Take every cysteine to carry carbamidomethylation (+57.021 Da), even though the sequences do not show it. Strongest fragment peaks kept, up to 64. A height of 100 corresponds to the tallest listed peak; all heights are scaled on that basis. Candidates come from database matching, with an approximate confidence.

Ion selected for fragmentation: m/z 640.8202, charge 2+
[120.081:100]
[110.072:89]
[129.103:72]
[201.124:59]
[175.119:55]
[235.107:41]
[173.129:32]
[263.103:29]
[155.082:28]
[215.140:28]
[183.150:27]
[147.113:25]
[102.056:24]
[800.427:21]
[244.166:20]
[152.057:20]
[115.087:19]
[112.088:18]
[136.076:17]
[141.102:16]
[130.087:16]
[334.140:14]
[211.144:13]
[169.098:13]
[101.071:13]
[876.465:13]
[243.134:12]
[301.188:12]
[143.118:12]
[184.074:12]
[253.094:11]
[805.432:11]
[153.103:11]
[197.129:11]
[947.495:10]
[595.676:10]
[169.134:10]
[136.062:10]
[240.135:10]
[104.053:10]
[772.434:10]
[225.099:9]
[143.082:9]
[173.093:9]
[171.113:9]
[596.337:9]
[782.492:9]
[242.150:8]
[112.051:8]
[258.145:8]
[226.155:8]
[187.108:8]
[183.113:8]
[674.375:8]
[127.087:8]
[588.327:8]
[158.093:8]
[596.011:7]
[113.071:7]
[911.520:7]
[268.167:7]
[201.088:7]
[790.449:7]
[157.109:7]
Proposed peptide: DFAAAMSELGIR
Posterior probability: 99%
Next best: none in contention
Modifications: none; Precursor mass error: +2.2 ppm; Share of listed intensity explained: 30%; Bonds covered: 6 of 11; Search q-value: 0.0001; Organism: Neurospora crassa; Order taken from the database: D1-F2, S7-I11
Assignments:
  102.056 imm(E)
  104.053 imm(M)
  112.088 imm(R-NH3)
  120.081 imm(F)
  157.109 y1-H2O
  158.093 y1-NH3
  175.119 y1
  235.107 a2
  263.103 b2
  334.140 b3
  674.375 y6
  805.432 y7
  876.465 y8
  947.495 y9

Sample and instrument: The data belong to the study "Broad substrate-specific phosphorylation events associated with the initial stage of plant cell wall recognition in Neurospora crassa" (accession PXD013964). Derived from Neurospora crassa. Conditions of this sample: strain: FGSC 2489; genotype: wild type; medium: Vogel's salts, pre-grown on 2% sucrose; treatment: cellobiose; dose: 0.5%; time: 2 minute; extract: IMAC phosphopeptide enrichment. Cleavage enzyme: trypsin. Instrument | Q Exactive.